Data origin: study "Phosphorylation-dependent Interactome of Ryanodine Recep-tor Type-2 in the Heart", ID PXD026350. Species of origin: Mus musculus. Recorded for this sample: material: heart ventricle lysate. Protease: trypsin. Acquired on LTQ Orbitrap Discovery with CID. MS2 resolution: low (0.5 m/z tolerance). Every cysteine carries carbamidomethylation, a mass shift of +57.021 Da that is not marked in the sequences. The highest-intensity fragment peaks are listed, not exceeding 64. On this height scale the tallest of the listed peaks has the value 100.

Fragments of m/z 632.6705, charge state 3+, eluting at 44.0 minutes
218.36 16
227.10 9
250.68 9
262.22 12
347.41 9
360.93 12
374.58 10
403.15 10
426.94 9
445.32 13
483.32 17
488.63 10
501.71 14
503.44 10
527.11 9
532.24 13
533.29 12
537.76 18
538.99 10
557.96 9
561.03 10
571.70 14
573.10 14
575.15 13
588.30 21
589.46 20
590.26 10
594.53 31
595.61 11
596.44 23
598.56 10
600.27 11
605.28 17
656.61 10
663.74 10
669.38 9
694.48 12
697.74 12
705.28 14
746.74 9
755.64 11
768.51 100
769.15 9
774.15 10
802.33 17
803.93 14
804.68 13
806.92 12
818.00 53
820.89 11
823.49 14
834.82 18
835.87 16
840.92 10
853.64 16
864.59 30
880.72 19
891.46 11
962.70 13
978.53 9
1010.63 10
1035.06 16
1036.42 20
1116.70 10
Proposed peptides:
1) M[Oxidation]NVFDTELKGLSKIER (0.90)
Modifications: oxidation on M1
Calculated monoisotopic mass: 1894.9822 Da
Intensity explained: 20%
Cleavages seen: 3 of 15
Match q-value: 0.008
Protein: Sarcoplasmic/endoplasmic reticulum calcium ATPase 2 (Atp2a2, O55143)
Organism: Mus musculus
Observed mass: 1894.990 Da
Order not shown by the fragments: M1-N2, F4-K9, G10-R16
Marked peaks: y7+ (802.33); y13++ (768.51); y14++ (818.00); b2+ (262.22); b5-H2O+ (605.28)